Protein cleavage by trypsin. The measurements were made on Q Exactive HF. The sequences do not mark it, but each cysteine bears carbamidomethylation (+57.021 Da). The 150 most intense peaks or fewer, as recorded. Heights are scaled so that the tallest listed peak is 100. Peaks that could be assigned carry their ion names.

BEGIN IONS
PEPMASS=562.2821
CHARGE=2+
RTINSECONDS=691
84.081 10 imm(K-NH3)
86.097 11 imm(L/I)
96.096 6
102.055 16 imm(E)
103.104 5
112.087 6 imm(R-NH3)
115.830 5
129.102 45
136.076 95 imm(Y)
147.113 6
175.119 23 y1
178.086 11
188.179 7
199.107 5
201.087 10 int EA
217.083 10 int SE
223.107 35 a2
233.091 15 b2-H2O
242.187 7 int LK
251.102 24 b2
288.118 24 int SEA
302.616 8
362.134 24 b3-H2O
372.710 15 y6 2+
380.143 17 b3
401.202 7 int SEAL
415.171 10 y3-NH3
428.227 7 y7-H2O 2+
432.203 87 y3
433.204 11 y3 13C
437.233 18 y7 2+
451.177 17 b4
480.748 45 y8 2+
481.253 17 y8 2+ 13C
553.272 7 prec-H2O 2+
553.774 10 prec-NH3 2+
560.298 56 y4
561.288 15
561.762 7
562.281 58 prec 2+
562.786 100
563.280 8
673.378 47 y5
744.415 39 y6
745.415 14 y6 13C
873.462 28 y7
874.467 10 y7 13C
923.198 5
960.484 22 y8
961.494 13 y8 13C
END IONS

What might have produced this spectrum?
YSEALKPCR (confidence 99%)

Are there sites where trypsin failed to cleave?
Count: 0.

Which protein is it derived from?
Nephrocystin 3-like N-terminal domain-containing protein (ASPBRDRAFT_211648, A0A1L9U3L0), residues 1318 to 1326.

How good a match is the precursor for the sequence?
Expected m/z 562.2819; deviation +0.4 ppm.

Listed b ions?
b2, b3 and b4.